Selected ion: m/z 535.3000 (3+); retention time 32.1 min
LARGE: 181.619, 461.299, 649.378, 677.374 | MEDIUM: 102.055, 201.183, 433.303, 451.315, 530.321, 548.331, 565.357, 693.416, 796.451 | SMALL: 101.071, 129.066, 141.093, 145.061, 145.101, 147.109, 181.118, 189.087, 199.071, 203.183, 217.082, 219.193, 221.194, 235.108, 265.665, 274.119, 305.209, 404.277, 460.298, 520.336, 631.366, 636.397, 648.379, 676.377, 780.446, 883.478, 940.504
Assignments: none
Best candidate: no reliable match
Neutral mass: 1602.878 Da

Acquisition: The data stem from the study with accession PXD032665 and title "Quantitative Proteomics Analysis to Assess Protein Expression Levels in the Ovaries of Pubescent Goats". The sample material stems from Capra hircus. Sample details: strain: Anhui white goat; material: ovary; itraq mix: prepubertal and pubertal ovaries. Digestion enzyme: trypsin. Acquisition instrument: Q Exactive HF.